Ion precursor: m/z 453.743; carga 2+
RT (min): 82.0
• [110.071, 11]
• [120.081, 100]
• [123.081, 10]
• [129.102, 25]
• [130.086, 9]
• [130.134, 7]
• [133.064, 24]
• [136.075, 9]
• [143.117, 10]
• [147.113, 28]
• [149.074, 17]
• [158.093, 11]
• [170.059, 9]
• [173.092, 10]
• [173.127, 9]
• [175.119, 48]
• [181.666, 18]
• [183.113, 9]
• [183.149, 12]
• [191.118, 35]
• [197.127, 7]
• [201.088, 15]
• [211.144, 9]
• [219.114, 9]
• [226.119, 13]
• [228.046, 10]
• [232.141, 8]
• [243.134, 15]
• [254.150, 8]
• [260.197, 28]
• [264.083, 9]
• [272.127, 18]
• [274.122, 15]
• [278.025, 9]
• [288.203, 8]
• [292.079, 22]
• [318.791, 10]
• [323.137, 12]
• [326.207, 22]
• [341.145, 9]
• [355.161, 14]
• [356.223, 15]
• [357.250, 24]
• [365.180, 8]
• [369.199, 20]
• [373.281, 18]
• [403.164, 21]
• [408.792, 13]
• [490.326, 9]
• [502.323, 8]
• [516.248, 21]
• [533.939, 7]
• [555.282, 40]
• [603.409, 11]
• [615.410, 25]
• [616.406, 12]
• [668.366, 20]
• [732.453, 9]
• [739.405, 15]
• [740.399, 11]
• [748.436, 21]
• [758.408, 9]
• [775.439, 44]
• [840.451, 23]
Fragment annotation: 129.102 is y1-H2O, 130.086 is y1-NH3, 147.113 is y1, 260.197 is y2, 264.083 is a2, 292.079 is b2, 373.281 is y3, 502.323 is y4, 615.410 is y5, 758.408 is y6-NH3, 775.439 is y6
Best candidate: MC[Carbamidomethyl]IELLK
Chance of being right: 99%
Other candidates: none in contention
Modified residues: carbamidomethylation on C2
Calculated mass: 905.4714 Da
Species: Mycobacterium tuberculosis
Another precursor seems to contribute: FAEAVTAIWHGR, 3+, precursor 453.24. Ions: 175.119 is y1, 219.114 is b2, 232.141 is y2, 369.199 is y3, 555.282 is y4, 668.366 is y5, 739.405 is y6, 840.451 is y7

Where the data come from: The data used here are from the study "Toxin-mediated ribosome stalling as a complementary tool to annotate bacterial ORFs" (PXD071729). The specimen is from Mycobacterium tuberculosis H37Rv. Digestion of the proteins employed trypsin. Measurements were performed with Orbitrap Eclipse as the instrument.